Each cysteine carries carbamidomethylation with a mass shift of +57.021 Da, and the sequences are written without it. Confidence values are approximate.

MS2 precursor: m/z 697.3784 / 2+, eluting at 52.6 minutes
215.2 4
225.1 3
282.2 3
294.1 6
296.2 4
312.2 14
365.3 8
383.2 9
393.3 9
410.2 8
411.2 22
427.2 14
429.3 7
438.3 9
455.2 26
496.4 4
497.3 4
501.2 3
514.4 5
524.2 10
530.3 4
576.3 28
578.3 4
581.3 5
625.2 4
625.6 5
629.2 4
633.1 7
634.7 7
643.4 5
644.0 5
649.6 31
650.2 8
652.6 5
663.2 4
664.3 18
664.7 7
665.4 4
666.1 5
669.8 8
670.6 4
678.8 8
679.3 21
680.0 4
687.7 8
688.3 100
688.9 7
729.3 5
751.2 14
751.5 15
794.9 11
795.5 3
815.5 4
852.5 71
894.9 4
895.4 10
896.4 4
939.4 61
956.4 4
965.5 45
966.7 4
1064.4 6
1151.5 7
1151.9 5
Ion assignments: 215.2 a2 | 225.1 b2-H2O | 312.2 b3-H2O | 411.2 b4-H2O | 427.2 y7(2+) | 429.3 b4 | 438.3 y3 | 514.4 a5 | 524.2 b5-H2O | 576.3 y10(2+) | 643.4 b6 | 664.3 y5 | 688.3 precursor-H2O(2+) | 751.5 y6 | 852.5 y7 | 956.4 b9 | 965.5 y8 | 966.7 y8 13C | 1151.5 y10
Sequence: ELSVITSPEYKK (prob. 0.99)
Theoretical neutral mass: 1392.7500 Da
Error: -5.6 ppm
Backbone bonds with an ion: 6 of 11
Protein match: Uncharacterized protein (AB1Y20_020855, A0AB34JUR4)
Stretches of unproven order: E1-L2, S3-V4, P8-E9, Y10-K12

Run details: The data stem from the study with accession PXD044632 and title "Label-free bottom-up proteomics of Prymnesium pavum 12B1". In terms of species, the sample is from Prymnesium parvum. Lyophilized cells lysed in urea/SDS buffer, sonicated, reduced (DTT), alkylated (IAA), trypsin digested; nanoLC C18 (150 mm) 183-min gradient, Orbitrap Fusion positive mode, data-dependent HCD with ion-trap MS2. Protease: trypsin. Measured on Orbitrap Fusion (CID). MS2 resolution: low (0.5 m/z tolerance).